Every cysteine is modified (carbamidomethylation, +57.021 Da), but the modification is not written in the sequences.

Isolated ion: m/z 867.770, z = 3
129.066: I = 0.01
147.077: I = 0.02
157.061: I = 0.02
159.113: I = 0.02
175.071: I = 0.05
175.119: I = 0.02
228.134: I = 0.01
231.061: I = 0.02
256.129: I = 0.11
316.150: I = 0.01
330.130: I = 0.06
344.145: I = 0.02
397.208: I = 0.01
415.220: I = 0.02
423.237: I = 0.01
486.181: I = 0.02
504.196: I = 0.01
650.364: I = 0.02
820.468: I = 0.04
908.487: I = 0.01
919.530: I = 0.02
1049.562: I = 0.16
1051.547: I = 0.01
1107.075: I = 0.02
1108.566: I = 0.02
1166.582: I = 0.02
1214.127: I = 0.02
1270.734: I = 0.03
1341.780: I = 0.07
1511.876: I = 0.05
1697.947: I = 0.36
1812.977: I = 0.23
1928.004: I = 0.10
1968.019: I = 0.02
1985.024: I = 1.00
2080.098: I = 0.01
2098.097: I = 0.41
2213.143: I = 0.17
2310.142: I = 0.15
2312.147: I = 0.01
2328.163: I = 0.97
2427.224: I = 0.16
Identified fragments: a2+ (147.077); b2-H2O+ (157.061); b2+ (175.071); y1+ (175.119); b3-H2O+ (256.129); y21++ (1214.127); y20-H2O+ (2310.142); y20+ (2328.163)
Peptide call: SSVQEFMTFTSQ[-17.0265]LIVERSSKGTR, probability 0.15; else SSVQ[-17.0265]EFMTFTSQLIVERSSKGTR, probability 0.15
Too few site-determining ions to place the modification firmly.
Precursor neutral mass: 2600.288 Da

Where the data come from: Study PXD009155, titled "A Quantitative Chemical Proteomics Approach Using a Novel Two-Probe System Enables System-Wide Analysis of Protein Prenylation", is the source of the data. Organisms in this study: Homo sapiens and Mus musculus. Digestion: trypsin. Data were collected on Q Exactive.